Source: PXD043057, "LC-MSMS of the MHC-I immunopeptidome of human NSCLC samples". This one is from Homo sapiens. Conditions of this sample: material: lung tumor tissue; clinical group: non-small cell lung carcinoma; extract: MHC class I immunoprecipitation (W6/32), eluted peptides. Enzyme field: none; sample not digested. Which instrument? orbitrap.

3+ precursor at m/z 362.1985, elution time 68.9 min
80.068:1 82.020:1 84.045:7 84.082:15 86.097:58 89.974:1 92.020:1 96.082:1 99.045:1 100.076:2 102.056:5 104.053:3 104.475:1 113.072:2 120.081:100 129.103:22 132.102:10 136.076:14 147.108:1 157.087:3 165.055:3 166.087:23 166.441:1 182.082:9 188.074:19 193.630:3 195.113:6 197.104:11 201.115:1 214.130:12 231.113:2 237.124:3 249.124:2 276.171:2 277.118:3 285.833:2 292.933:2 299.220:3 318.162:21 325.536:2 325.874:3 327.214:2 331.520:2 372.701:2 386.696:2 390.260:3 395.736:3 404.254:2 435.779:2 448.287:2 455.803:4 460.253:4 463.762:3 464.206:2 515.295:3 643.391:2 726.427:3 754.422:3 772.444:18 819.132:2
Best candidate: GRISTKFEF
Probability: 99%
Formula: C50H77N13O14; Monoisotopic mass: 1083.5713 Da; Error: +2.2 ppm; Protein: Mitochondrial chaperone BCS1 (BCS1L, Q9Y276); Organism: Homo sapiens; Precursor neutral mass: 1083.574 Da; Residues whose order the peaks leave open: G1-R2, S4-T5
Annotated peaks: 166.087 y1 | 214.130 b2 | 327.214 b3 | 515.295 b5 | 643.391 b6 | 395.736 b7++ | 460.253 b8++ | 277.118 y2-H2O | 197.104 b2-NH3 | 772.444 b7-H2O | 299.220 a3 | 276.171 KF internal | 84.045 E-H2O immonium | 84.082 K-NH3 immonium | 86.097 L/I immonium | 102.056 E immonium | 120.081 F immonium